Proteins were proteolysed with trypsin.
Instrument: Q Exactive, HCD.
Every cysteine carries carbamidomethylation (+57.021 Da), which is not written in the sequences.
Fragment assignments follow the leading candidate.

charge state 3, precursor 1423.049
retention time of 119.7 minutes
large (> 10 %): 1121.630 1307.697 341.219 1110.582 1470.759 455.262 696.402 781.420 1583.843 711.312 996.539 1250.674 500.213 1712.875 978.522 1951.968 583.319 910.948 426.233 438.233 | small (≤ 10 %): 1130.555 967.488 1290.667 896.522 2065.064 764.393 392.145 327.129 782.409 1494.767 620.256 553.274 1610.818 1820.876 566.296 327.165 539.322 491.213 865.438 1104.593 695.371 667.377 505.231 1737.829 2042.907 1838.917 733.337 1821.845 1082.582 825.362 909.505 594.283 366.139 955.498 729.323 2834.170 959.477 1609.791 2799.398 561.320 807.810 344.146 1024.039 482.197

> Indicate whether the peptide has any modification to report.
No.

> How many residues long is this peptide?
The peptide is 37 residues long.

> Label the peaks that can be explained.
341.22 is y3 +PPK | 455.26 is y4 +N | 583.32 is y5 +Q | 696.40 is y6 +L | 896.52 is y8 +TV | 1121.63 is y10 +PQ | 561.32 is y10^2 | 1250.67 is y11 +E | 1307.70 is y12 +G | 1470.76 is y13 +Y | 1583.84 is y14 +I | 1712.88 is y15 +E | 695.37 is b6 | 782.41 is b7 +S | 996.54 is b9 +TL | 1110.58 is b10 +N | 1494.77 is b13 +PTW | 1609.79 is b14 +D | 1737.83 is b15 +Q | 1838.92 is b16 +T | 1951.97 is b17 +I | 2065.06 is b18 +I | 438.23 is y4-NH3 | 566.30 is y5-NH3 | 1104.59 is y10-NH3 | 764.39 is b7-H2O | 865.44 is b8-H2O | 978.52 is b9-H2O | 1290.67 is b12-H2O | 1820.88 is b16-H2O | 1821.85 is b16-NH3 | 910.95 is b16-H2O^2 | 967.49 is b17-H2O^2 | 1024.04 is b18-H2O^2 | 667.38 is a6 | 1082.58 is a10 | 327.17 is int(PQT) | 344.15 is int(DEV) | 392.15 is int(FDE) | 426.23 is int(TLNP) | 491.21 is int(FDEV) | 500.21 is int(PTWD) | 505.23 is int(IFDE) | 539.32 is int(PQTVL) | 729.32 is int(PTWDQT)

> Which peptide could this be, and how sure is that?
TTEIIHSTLNPTWDQTIIFDEVEIYGEPQTVLQNPPK
Posterior probability: 0.99

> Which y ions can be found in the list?
y3, y4, y5, y6, y8, y10, y11, y12, y13, y14 and y15.

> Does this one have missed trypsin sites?
There are none.

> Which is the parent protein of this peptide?
Myoferlin (MYOF, Q9NZM1), residues 1174 to 1210.

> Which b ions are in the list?
b6, b7, b9, b10, b13, b14, b15, b16, b17 and b18.